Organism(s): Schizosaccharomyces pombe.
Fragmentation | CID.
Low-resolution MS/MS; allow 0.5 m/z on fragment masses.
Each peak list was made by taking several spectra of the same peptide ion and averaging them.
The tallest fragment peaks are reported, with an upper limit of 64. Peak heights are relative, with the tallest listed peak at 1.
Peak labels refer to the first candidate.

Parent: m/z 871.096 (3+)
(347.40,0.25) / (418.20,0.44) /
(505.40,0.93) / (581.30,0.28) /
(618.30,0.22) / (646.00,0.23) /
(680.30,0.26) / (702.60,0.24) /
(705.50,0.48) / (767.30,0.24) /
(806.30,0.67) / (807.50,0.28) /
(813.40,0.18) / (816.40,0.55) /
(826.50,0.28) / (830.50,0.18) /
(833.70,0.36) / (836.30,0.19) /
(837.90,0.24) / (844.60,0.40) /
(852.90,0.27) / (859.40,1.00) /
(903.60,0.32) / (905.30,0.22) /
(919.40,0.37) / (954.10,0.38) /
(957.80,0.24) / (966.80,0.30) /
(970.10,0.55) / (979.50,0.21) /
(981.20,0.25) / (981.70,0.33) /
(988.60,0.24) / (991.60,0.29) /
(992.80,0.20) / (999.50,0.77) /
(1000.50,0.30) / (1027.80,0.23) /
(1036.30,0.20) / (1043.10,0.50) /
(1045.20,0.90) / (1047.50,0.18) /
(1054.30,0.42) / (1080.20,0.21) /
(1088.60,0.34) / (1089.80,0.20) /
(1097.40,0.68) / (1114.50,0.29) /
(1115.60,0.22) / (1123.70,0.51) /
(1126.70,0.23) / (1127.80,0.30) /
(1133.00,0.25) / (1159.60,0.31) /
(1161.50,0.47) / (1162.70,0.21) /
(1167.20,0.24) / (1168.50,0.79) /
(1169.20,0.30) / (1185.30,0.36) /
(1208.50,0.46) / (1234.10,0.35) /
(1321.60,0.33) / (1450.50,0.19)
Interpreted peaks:
  347.40 y3 +AEK
  418.20 y4 +A
  505.40 y5 +S
  618.30 y6 +L
  705.50 y7 +S
  806.30 y8 +T
  919.40 y9 +L
  1047.50 y10 +Q
  1161.50 y11 +N
  646.00 y12^2 +E
  702.60 y13^2 +L
  816.40 y15^2 +QV
  966.80 y18^2 +STL
  1123.70 y21^2 +DQA
  1167.20 y22^2 +S
  680.30 b6
  767.30 b7 +S
  981.20 b9 +TL
  1208.50 b11 +QV
  1321.60 b12 +L
  1450.50 b13 +E
  903.60 b16^2 +NQL
  954.10 b17^2 +T
  1054.30 b19^2 +SL
  1097.40 b20^2 +S
  1133.00 b21^2 +A
  1168.50 b22^2 +A
  1114.50 y21-18^2
  837.90 b15-18^2
  988.60 b18-18^2
  1045.20 b19-18^2
  1088.60 b20-18^2
  1159.60 b22-18^2
  581.30 y11^2 or a5
  1162.70 y11 M+1
Best match: DYSDQASTLQVLENQLTSLSAAEK (confidence 99%)
Modified residues: none
Chemical formula: C110H179N29O44
Calculated mass: 2610.2661 Da
Share of listed intensity explained: 59%
Backbone bonds with an ion: 17 of 23